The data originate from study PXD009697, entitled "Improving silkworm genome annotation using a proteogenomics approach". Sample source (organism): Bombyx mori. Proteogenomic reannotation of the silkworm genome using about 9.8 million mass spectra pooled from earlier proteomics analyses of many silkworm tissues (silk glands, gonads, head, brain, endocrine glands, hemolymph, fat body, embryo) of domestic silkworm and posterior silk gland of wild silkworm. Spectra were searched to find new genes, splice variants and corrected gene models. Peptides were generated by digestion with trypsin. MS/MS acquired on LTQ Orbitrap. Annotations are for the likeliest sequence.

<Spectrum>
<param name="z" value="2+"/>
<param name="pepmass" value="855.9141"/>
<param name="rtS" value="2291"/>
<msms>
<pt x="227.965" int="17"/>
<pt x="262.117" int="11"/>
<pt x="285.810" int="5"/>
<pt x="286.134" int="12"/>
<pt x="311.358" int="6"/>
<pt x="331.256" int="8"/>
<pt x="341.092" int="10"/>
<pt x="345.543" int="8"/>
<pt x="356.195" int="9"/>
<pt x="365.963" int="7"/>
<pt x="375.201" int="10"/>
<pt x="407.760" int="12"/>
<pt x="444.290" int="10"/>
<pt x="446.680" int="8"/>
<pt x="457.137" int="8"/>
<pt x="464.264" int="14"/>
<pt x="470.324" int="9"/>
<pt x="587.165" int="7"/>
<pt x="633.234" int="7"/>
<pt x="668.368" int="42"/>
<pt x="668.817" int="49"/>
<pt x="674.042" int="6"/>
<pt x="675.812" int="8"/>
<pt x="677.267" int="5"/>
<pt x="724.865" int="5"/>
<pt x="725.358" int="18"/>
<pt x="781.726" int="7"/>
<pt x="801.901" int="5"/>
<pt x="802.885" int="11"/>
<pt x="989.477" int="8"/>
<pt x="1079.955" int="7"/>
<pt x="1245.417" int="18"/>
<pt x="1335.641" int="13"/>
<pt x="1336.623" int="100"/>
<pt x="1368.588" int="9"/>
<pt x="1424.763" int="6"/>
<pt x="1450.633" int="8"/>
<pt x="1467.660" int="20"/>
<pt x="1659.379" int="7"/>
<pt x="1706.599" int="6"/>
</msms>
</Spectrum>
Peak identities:
y9 989.477
y12 +PSY 1336.623
y12^2+ 668.817
y13^2+ +I 725.358
b2 +FN 262.117
b3 +I 375.201
b12 1368.588
b13 +V 1467.660
b13-NH3 1450.633
Matches:
#1 FNIPSYDTQ[Deamidated]SN[Deamidated]VVPK, probability 50%
#2 something unlisted, probability 50%
Neutral mass: 1709.814 Da